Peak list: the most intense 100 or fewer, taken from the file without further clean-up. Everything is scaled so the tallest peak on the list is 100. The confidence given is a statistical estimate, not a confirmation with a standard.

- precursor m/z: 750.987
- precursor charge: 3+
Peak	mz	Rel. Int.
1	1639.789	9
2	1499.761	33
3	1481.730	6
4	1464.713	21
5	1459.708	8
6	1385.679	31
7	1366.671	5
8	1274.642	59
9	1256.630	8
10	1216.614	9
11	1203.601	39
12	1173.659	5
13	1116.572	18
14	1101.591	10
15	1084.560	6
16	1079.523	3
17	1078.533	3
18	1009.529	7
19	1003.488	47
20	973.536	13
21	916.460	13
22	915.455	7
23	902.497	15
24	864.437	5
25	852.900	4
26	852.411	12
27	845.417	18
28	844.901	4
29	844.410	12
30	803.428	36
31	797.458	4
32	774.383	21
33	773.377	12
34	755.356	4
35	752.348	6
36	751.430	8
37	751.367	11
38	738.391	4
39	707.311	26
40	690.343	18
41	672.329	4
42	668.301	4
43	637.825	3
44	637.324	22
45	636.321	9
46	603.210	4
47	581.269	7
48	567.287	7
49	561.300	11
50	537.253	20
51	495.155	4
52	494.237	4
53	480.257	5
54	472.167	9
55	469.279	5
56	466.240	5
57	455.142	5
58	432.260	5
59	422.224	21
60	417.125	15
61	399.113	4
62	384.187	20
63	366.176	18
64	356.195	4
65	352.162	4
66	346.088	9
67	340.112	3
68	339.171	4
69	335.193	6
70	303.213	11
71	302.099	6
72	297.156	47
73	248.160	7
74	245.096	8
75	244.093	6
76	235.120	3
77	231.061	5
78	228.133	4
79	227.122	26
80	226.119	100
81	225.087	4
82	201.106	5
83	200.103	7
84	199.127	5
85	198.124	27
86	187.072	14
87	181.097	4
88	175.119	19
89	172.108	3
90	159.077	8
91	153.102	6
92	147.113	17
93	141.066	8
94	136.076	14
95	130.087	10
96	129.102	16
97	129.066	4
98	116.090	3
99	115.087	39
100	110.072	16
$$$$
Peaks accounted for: 159.077: a2 | 175.119: y1 | 187.072: b2 | 302.099: b3 | 303.213: y2 | 399.113: b4-H2O | 417.125: b4 | 432.260: y3 | 561.300: y4 | 672.329: y5-H2O | 690.343: y5 | 803.428: y6 | 902.497: y7 | 973.536: y8 | 1084.560: y9-NH3 | 1101.591: y9 | 1216.614: y10 | 1459.708: y12 | 1639.789: y14-CH4SO
Candidate: ADDDMPM(+15.99)NEDQAVLEEEKR (confidence 0.70) or ADDDM(+15.99)PMNEDQAVLEEEKR (confidence 0.30)
Observed mass: 2249.939 Da

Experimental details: Organisms in this study: Spodoptera frugiperda and Trichoplusia ni. Sample conditions: strain: Sf21; material: cells; extract: tryptic peptides, high pH reversed-phase prefractionated; method: MaxQuant Andromeda peak list, HCD FTMS. The enzyme used for digestion was trypsin. Where isotope peaks gave a fragment's charge, it was converted to its singly charged m/z.